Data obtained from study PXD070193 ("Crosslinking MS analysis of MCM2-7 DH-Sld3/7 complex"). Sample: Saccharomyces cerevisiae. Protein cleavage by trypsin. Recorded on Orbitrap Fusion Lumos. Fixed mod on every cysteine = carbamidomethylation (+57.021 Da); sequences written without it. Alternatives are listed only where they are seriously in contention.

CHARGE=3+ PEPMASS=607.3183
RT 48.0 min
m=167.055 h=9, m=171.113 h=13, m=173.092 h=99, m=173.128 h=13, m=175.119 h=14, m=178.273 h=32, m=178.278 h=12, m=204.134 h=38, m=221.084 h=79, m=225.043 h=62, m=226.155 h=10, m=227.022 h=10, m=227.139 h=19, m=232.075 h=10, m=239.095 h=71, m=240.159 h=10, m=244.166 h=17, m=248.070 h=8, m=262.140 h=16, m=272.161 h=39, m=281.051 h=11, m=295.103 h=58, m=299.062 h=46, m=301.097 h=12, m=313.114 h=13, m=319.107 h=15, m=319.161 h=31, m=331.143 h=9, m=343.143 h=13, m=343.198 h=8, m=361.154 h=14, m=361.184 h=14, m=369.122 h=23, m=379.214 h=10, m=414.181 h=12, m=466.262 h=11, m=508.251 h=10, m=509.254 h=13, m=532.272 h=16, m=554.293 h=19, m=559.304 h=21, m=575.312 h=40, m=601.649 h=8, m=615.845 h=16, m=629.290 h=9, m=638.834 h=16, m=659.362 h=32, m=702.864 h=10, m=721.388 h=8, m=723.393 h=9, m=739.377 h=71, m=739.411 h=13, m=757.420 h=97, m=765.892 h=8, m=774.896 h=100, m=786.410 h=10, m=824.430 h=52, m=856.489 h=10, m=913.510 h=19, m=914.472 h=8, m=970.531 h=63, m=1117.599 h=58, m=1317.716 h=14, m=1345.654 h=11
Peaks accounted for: 774.896 -> y15++, 173.092 -> b2, 757.420 -> y7, 739.377 -> y14++, 970.531 -> y10, 1117.599 -> y11, 824.430 -> y16++, 272.161 -> b3, 204.134 -> y2, 659.362 -> y13++, 319.161 -> y3, 559.304 -> y11++, 554.293 -> int PKNVN(deam), 913.510 -> y9, 244.166 -> a3, 532.272 -> y5, 615.845 -> y12++, 319.107 -> int ACS, 1317.716 -> y13, 361.154 -> int CSL, 171.113 -> int AV, 343.143 -> int CSL-H2O, 301.097 -> int ACS-H2O, 856.489 -> y8, 379.214 -> y7++, 232.075 -> int AC, 226.155 -> int PK, 331.143 -> int VAC, 765.892 -> y15-H2O++, 248.070 -> int CS, 343.198 -> b4
Match: TAVACSLFGGVPKNVN(deam)GK (confident)
Modified residues: deamidation on N16
Formula: C79H130N22O25S
Theoretical neutral mass: 1818.9298 Da
Precursor mass error: +1.8 ppm
Bonds covered: 13 of 17
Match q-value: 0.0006
Source protein: DNA replication licensing factor MCM2 (MCM2, P29469)
Measured neutral mass: 1818.933 Da
Order not shown by the fragments: T1-A2, P12-K13, N14-V15, G17-K18